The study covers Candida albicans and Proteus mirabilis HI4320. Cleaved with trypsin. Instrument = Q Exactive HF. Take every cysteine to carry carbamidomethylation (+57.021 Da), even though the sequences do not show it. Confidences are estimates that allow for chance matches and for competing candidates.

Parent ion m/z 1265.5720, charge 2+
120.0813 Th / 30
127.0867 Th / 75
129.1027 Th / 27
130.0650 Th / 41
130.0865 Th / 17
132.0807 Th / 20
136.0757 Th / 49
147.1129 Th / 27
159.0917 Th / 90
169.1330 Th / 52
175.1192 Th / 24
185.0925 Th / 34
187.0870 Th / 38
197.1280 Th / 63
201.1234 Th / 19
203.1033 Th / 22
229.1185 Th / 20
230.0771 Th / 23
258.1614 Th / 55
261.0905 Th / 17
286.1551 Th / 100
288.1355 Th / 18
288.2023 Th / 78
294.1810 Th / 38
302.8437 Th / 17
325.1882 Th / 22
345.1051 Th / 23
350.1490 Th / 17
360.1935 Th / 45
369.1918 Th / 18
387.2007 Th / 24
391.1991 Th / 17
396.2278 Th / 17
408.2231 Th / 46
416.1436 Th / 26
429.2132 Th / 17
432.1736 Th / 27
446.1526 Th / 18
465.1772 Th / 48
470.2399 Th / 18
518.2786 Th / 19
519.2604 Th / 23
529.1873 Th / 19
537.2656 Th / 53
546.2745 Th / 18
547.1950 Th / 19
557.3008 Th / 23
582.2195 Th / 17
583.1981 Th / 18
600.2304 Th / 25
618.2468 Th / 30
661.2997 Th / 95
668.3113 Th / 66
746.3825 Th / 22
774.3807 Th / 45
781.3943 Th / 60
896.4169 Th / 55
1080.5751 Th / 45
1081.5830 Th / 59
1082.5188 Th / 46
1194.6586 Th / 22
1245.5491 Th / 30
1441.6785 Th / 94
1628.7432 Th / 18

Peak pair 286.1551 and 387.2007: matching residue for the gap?
The gap comes to 101.0456. The residue that fits is threonine (T), residue mass 101.0477.

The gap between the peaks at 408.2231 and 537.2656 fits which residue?
That is a gap of 129.0425, so it matches glutamate (E) (residue mass 129.0426).

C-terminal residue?
K, that is, lysine.

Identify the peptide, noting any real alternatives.
#1 VWTTNDDAWPVYWDLMENFK (confidence 0.99)

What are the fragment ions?
120.08 F immonium
129.10 y1-H2O
130.09 y1-NH3
136.08 Y immonium
147.11 y1
159.09 W immonium
169.13 int(PV-CO)
185.09 int(TT-H2O)
197.13 int(PV)
201.12 int(DL-CO)
203.10 int(TT)
229.12 int(DL)
230.08 int(ND)
258.16 a2
261.09 int(ME)
286.16 b2
288.14 int(WT)
294.18 y2
345.11 int(NDD)
350.15 int(YW)
360.19 int(PVY)
369.19 b3-H2O
387.20 b3
391.20 y3-NH3
408.22 y3
416.14 int(NDDA)
432.17 int(TTND)
446.15 int(TNDD)
465.18 int(YWD)
470.24 b4-H2O
519.26 y4-H2O
537.27 y4
546.27 int(WPVY)
661.30 int(PVYWD)
668.31 y5
774.38 int(PVYWDL)
781.39 y6
896.42 y7
1245.55 y9
1441.68 y11

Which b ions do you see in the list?
b2 and b3.

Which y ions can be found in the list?
y1, y2, y3, y4, y5, y6, y7, y9 and y11.

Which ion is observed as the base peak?
The peak at m/z 286.1551 belongs to b2, i.e. the first 2 residues (VW), charge 1+.